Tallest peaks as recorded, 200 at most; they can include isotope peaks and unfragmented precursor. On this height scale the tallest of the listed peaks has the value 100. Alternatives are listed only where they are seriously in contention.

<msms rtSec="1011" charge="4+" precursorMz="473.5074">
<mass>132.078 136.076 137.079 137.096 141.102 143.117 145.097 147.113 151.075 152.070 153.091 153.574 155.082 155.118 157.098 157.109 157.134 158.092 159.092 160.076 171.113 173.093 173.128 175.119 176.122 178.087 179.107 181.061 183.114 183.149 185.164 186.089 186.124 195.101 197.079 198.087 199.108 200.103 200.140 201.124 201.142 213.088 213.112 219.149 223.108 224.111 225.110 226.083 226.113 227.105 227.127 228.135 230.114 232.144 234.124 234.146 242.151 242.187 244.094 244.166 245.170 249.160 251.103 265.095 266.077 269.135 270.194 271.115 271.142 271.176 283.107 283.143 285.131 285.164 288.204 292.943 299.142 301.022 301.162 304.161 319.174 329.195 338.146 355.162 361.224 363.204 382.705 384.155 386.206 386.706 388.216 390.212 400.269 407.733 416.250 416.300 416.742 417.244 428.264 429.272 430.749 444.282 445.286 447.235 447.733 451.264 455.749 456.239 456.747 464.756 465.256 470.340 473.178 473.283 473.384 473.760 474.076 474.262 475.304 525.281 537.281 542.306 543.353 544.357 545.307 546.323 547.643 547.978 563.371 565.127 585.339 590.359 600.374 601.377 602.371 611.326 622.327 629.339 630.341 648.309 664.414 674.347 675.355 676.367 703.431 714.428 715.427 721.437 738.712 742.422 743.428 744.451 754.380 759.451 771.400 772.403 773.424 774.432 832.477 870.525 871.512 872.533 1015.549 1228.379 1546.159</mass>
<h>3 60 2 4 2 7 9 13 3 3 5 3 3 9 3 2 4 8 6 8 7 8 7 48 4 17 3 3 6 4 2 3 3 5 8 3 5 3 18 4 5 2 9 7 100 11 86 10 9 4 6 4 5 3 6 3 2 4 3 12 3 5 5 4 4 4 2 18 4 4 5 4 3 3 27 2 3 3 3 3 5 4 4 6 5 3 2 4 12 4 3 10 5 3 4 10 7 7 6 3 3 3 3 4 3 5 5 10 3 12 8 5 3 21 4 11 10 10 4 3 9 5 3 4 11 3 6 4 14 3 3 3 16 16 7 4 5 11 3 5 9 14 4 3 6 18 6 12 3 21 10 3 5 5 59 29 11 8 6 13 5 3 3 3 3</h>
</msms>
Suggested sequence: SYSGRIQSLKPEQIER [0.85]
PTMs: none; Chemical formula: C81H135N25O27; Intensity explained: 30%
Fragment matches:
y1: 175.119
y2: 304.161
y4: 545.307
y5: 674.347
y6: 771.400
y6++: 386.206
y14+++: 547.643
b2: 251.103
y1-H2O: 157.109
y1-NH3: 158.092
y6-NH3: 754.380
a2: 223.108
int. SGR: 301.162
int. PEQ: 355.162
immonium Y: 136.076
immonium Y isotope: 137.079
y1 isotope: 176.122
a2 isotope: 224.111
y6++ isotope: 386.706
y14+++ isotope: 547.978
y5 isotope: 675.355
y6 isotope: 772.403

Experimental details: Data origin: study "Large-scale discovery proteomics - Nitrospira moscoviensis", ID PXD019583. Species sampled: Nitrospira moscoviensis. Deep discovery proteomics of the nitrite-oxidizing bacterium Nitrospira moscoviensis grown on nitrite in a membrane bioreactor, to confirm expression of a genome-scale metabolic model. A soluble/whole-cell protein digest was split into 8 high pH reversed-phase fractions, and a membrane protein fraction was digested with five protease schemes; each was injected in duplicate. Sample conditions: strain: M-1; genome: NZ_CP011801.1; material: cells; medium: NOB mineral salts medium with nitrite; setting: membrane bioreactor, steady state; extract: membrane protein fraction (DDM solubilised). Protein cleavage by trypsin. Mass spectrometer used: Q Exactive.